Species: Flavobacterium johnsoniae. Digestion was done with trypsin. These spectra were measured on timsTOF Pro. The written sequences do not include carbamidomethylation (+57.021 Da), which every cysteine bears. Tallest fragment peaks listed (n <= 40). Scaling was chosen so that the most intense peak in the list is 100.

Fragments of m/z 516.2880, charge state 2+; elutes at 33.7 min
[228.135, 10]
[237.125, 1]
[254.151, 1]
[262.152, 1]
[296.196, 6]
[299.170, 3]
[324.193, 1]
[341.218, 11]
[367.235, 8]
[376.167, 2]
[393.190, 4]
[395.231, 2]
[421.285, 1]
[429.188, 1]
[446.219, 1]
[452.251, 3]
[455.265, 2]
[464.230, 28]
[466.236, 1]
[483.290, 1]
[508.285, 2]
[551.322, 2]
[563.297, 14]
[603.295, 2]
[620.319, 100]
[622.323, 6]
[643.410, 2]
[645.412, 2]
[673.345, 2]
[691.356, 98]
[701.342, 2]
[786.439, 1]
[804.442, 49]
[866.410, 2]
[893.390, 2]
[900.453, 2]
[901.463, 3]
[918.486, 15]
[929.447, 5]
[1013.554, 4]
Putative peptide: LNLAGVAMSR (confidence 0.99)
Chemical formula: C43H78N14O13S
Calculated mass: 1030.5593 Da
Precursor mass error: +2.0 ppm
Share of listed intensity explained: 87%
Bond coverage: 8 of 9
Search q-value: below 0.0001
Observed mass: 1030.561 Da
Stretches of unproven order: S9-R10
Peak identities:
y2	262.152
y3	393.190
y4	464.230
y5	563.297
y6	620.319
y7	691.356
y8	804.442
y9	918.486
b2	228.135
b3	341.218
y3-NH3	376.167
y4-H2O	446.219
y6-NH3	603.295
y7-H2O	673.345
y8-H2O	786.439
y9-NH3	901.463
b3-NH3	324.193
b4-NH3	395.231
b5-NH3	452.251
b6-NH3	551.322
internal NLA	299.170